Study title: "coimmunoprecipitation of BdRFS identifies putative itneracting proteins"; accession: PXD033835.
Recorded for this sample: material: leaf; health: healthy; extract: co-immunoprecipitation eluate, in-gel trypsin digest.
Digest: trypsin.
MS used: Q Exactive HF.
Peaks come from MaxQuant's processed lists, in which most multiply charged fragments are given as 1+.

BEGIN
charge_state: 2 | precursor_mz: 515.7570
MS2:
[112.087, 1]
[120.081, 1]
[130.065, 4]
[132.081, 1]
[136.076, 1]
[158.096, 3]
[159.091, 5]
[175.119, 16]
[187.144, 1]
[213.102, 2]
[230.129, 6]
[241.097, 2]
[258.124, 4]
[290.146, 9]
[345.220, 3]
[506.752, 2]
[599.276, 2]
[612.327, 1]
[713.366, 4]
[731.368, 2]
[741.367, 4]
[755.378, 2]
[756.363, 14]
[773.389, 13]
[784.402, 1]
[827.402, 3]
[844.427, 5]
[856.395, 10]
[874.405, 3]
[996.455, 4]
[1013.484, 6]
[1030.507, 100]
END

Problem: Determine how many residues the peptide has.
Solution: 8 residues in total.

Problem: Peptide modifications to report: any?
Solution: None.

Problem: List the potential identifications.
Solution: WAPTREDR
Confidence in the match: 0.99
Next best: none

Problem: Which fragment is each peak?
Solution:
175.119 y1
290.146 y2
773.389 y6
844.427 y7
258.124 b2
612.327 b5
741.367 b6
856.395 b7
755.378 y6-H2O
756.363 y6-NH3
827.402 y7-NH3
230.129 a2
506.752 parent-H2O++
1030.507 parent
599.276 internal-PTRED
112.087 immonium R-NH3
159.091 immonium W

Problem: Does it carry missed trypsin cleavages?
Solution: Yes; the enzyme missed 1, after R5.